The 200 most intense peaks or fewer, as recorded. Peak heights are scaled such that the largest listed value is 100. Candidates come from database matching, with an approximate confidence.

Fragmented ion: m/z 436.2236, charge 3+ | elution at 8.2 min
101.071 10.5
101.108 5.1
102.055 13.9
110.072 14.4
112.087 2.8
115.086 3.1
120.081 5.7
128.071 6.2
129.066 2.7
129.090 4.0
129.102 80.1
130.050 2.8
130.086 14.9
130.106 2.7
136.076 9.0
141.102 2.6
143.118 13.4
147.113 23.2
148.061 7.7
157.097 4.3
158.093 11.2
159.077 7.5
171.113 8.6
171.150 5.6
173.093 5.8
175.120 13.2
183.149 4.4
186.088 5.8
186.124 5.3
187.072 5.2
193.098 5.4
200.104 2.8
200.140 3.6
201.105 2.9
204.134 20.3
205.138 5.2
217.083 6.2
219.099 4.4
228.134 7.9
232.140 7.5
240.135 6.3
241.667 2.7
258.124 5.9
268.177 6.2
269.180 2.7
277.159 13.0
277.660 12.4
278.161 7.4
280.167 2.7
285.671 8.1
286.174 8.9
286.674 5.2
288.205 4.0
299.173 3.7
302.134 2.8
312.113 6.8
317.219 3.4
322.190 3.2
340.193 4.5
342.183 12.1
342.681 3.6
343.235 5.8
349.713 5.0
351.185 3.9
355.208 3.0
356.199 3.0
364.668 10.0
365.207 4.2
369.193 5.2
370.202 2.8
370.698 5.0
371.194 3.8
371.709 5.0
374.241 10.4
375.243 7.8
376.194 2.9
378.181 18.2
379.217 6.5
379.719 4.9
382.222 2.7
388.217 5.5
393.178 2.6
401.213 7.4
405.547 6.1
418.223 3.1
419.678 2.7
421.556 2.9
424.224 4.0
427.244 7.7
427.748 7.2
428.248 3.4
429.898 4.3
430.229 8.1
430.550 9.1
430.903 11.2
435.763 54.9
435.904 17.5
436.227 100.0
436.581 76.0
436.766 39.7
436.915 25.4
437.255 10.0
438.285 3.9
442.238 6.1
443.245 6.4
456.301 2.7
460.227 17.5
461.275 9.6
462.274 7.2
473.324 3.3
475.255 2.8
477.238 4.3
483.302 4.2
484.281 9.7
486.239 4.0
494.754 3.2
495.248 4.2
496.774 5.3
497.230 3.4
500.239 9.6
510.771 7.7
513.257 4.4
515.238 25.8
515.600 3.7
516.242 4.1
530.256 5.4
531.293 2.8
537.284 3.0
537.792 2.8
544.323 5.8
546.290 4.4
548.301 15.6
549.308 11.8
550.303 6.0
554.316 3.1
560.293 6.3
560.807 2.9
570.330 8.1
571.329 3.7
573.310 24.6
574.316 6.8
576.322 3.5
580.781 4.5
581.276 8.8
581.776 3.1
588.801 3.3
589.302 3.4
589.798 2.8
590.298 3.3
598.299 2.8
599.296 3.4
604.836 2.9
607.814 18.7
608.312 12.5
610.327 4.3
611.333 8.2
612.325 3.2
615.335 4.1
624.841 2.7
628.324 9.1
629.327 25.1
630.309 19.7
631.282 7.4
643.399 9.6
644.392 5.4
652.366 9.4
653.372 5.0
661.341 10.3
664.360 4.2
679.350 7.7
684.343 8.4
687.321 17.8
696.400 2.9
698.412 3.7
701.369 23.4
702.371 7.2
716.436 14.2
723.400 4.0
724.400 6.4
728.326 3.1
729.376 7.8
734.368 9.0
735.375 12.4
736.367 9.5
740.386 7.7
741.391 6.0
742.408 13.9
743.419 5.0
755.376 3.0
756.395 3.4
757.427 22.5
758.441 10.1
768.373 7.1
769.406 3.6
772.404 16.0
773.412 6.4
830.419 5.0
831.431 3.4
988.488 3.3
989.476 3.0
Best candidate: KQGYTTIHC[+71.0371]GK, 90%
Elemental formula: C56H91N17O17S
Matched intensity: 23%
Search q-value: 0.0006
Protein match: Sulfatase (Amuc_1755, B2UML7)
Protein positions: 184-194
Species: Akkermansia muciniphila
Stretches of unproven order: K1-Y4
Annotation:
ion	m/z
precursor 3+	436.227
y1-H2O	129.102
y4	515.238
y1	147.113
y2	204.134
y3	378.181
y1-NH3	130.086
immonium H	110.072
immonium Q	101.071
y5	628.324
precursor-NH3 3+	430.550
immonium Y	136.076
y10-NH3 2+	581.276
y6	729.376
b2-NH3	240.135
y4 2+	258.124
b2-H2O 2+	120.081
y2-H2O	186.124
y2 M+1	205.138
a1	101.108
y7	830.419
b10 2+	580.781
y4 M+1	516.242
y4-H2O	497.230
y10-NH3 2+ M+1	581.776
y1-H2O M+1	130.106

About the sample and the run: Species: Akkermansia muciniphila ATCC BAA-835. The sample: strain: MucT (ATCC BAA-835); material: cells; medium: basal medium; treatment: vehicle control; time: 12 h. Protease for the digest: trypsin. Fragmentation was carried out by HCD, with Orbitrap Exploris 480 as the instrument.